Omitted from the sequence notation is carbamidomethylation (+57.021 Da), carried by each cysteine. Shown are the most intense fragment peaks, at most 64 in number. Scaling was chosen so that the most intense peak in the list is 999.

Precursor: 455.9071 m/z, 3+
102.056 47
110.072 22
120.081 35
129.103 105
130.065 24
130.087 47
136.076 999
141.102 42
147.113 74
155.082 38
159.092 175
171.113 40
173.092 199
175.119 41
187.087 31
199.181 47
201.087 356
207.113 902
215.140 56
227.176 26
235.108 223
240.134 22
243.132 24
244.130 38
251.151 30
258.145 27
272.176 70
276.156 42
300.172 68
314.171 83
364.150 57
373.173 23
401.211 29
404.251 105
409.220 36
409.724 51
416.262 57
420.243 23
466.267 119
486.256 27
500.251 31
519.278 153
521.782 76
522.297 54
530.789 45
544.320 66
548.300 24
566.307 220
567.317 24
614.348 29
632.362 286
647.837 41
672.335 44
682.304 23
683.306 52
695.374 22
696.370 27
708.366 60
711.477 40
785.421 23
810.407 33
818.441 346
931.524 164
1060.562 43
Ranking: {"AYAELWLDKEK": "99%"}
PTMs: none
Chemical formula: C64H96N14O19
Monoisotopic mass: 1364.6976 Da
Backbone bonds with an ion: 10 of 10
Organism: Photorhabdus laumondii
Order not fixed by the main ion series: none
Matched peaks:
  102.056 immonium E
  129.103 y1-H2O
  130.087 y1-NH3
  136.076 immonium Y
  147.113 y1
  159.092 immonium W
  173.092 int AE-CO
  201.087 int AE
  207.113 a2
  215.140 int EL-CO
  235.108 b2
  243.132 int EL
  244.130 int DK
  258.145 y2-H2O
  272.176 int LW-CO
  276.156 y2
  300.172 int LW
  314.171 int AEL
  364.150 int YAE
  373.173 int DKE
  401.211 y6-NH3^2
  404.251 y3
  409.724 y6^2
  466.267 y7^2
  486.256 int LDKE
  500.251 int AELW
  519.278 y4
  521.782 y8-H2O^2
  530.789 y8^2
  566.307 y9^2
  614.348 y5-H2O
  632.362 y5
  647.837 y10^2
  818.441 y6
  931.524 y7
  1060.562 y8

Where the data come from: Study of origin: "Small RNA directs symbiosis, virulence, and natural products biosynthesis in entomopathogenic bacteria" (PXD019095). Species sampled: Photorhabdus laumondii. Digestion was done with trypsin. Data acquired on Q Exactive.